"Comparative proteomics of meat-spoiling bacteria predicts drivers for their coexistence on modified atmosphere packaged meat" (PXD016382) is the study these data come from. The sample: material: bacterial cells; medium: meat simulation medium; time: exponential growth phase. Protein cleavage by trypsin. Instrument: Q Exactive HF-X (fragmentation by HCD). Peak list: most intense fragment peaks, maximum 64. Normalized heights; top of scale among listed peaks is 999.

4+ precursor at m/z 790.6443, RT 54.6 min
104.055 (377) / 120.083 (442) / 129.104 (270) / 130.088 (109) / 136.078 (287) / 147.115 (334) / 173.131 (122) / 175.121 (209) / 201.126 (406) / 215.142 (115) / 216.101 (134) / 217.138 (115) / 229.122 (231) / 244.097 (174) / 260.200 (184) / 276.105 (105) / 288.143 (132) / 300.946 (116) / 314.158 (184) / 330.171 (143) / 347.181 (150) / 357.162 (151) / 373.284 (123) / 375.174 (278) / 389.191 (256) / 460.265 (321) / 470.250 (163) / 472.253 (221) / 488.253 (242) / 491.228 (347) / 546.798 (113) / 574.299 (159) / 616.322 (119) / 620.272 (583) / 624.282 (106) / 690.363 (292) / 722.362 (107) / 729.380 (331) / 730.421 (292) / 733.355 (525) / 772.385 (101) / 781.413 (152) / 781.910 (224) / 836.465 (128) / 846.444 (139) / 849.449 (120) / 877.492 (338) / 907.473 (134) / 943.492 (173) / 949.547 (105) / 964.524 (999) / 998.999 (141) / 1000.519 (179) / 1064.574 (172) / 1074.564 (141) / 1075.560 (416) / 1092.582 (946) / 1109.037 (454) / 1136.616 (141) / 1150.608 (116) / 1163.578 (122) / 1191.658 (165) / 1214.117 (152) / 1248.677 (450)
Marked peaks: [(175.121, "y1 +R"), (491.228, "y4 +NSD"), (620.272, "y5 +E"), (733.355, "y6 +L"), (846.444, "y7 +L"), (943.492, "y8 +P"), (472.253, "y8++"), (1000.519, "y9 +G"), (1163.578, "y10 +Y"), (907.473, "y16++"), (624.282, "b11++"), (998.999, "b18++"), (1109.037, "b20++ +YG"), (1214.117, "b22++ +PL"), (217.138, "a2"), (120.083, "imm(F)"), (136.078, "imm(Y)")]
Sequence: FPTIKDEN[Deamidated]GEDVEITHGLYGPLLENSDR, 0.75
Observed mass: 3158.548 Da